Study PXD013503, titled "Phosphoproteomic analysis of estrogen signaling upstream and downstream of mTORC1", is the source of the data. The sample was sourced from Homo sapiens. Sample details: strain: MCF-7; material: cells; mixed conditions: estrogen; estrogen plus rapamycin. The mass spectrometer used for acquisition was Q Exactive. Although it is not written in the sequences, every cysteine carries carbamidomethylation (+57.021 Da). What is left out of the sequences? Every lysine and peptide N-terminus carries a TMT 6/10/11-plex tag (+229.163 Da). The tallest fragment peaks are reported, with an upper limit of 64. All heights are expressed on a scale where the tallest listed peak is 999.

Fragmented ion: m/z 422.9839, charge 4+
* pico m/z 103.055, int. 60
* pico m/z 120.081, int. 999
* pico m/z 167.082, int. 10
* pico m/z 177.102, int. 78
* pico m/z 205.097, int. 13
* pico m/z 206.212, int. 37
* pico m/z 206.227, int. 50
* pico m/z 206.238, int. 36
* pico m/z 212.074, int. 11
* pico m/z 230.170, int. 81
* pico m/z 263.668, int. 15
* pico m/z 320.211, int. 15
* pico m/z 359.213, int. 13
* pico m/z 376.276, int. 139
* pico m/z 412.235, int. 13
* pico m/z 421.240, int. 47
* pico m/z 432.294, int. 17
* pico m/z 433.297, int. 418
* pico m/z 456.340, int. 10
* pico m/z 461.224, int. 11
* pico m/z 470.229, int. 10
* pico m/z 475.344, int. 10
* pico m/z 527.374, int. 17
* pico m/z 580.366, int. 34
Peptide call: RAS[Phospho]LSDIGFGK 0.95
Mods: phosphorylation on S3 | Formula: C66[13C]8H124N17[15N]2O23P | Share of listed intensity explained: 87% | Organism: Homo sapiens | Observed mass: 1687.906 Da | Residues the ladder does not order: R1-D6, I7-G8
Peak identities:
imm(F)	120.081
y2	433.297
y1	376.276
whole tag	230.170
GF-CO internal	177.102
b6-H3PO4²⁺	421.240
y3	580.366
b4-H3PO4²⁺	320.211
b3-H3PO4²⁺	263.668
GF internal	205.097
b6-H2O²⁺	461.224
b6²⁺	470.229